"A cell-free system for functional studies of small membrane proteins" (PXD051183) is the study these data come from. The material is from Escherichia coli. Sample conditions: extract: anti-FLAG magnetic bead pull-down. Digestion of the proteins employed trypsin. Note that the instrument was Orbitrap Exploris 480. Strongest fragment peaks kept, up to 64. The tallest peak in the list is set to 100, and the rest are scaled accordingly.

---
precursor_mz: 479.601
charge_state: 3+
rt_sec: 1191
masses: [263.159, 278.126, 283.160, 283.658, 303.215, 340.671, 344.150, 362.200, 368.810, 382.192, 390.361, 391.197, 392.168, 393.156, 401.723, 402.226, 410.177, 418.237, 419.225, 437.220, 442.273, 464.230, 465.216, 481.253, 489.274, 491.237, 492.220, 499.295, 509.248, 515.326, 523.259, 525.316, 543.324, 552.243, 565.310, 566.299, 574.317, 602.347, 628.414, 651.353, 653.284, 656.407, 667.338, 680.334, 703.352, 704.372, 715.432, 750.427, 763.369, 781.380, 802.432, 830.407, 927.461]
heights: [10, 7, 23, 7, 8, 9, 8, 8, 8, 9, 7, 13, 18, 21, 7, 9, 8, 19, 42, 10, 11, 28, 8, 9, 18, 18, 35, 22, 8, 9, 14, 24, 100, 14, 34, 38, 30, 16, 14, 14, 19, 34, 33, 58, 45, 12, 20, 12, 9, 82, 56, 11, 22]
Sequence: IRATTITDFDRK (99%)
Explained intensity: 41% | Bonds covered: 7 of 11 | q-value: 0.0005 | Protein match: Mechanosensitive channel MscK (mscK, P77338) | Residues: 966-977 | Measured neutral mass: 1435.781 Da | Order not fixed by the main ion series: I1-T4, R11-K12
Matched peaks:
b5+ 543.32
y6+ 781.38
y5+ 680.33
y4+ 565.31
b6+ 656.41
b5-H2O+ 525.32
y4++ 283.16
y3+ 418.24
a6+ 628.41
y6++ 391.20
b4+ 442.27
b5-H2O++ 263.16
y6-H2O++ 382.19
a5+ 515.33
y5++ 340.67
y6-H2O+ 763.37
y2+ 303.22